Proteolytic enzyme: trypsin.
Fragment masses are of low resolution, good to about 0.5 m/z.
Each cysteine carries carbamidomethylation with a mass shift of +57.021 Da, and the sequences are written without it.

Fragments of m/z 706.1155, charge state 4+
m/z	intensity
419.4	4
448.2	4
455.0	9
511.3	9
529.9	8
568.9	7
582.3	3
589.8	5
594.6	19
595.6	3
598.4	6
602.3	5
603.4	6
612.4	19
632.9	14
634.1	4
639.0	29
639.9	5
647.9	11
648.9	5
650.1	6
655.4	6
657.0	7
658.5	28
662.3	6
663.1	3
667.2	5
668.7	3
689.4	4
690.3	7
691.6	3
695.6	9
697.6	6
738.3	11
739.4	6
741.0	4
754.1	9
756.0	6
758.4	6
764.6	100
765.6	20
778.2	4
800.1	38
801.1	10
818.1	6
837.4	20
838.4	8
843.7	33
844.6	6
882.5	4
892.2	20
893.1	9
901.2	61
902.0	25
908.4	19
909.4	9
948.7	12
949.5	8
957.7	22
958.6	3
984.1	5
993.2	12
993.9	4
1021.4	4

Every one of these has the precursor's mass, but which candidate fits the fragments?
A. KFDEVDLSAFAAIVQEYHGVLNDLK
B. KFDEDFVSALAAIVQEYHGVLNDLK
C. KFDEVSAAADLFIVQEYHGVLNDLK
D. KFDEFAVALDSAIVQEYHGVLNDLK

Choose D, KFDEFAVALDSAIVQEYHGVLNDLK.

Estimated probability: 0.99
Identified fragments: 602.3 = y(5) | 758.4 = y(7) | 594.6 = y(10) 2+ | 658.5 = y(11) 2+ | 764.6 = y(13) 2+ | 800.1 = y(14) 2+ | 843.7 = y(15) 2+ | 901.2 = y(16) 2+ | 957.7 = y(17) 2+ | 993.2 = y(18) 2+ | 667.2 = b(5) | 738.3 = b(6) | 837.4 = b(7) | 908.4 = b(8) | 455.0 = b(8) 2+ | 1021.4 = b(9) | 511.3 = b(9) 2+ | 612.4 = b(11) 2+ | 647.9 = b(12) 2+ | 754.1 = b(14) 2+ | 882.5 = b(16) 2+ | 948.7 = y(17)-H2O 2+ | 639.0 = b(12)-H2O 2+ or y(17) 3+ | 695.6 = y(19) 3+ or b(13)-H2O 2+ | 739.4 = b(6) 13C | 838.4 = b(7) 13C | 909.4 = b(8) 13C